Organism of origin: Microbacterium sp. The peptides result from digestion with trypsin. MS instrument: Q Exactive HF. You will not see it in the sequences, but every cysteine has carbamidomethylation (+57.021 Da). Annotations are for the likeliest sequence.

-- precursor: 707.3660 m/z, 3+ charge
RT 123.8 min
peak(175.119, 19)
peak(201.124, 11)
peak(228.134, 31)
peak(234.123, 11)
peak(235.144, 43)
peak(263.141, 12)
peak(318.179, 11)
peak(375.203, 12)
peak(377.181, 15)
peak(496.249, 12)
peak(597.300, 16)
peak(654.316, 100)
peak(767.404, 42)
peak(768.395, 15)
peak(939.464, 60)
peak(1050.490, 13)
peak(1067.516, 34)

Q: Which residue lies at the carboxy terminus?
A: R, arginine.

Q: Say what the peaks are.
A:
175.119,y1 +R
496.249,y4 +YSA
597.300,y5 +T
654.316,y6 +G
767.404,y7 +L
939.464,y9 +GD
1067.516,y10 +Q
263.141,b2 +YV
377.181,b3 +N
375.203,y7-H2O^2
1050.490,y10-NH3
235.144,a2
228.134,VQ internal
318.179,LFG internal

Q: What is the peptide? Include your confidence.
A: YVNFLFGLVQGDLGTYSAR (99%)

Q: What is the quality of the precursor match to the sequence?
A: The expected m/z is 707.3652, making the error +1.1 ppm.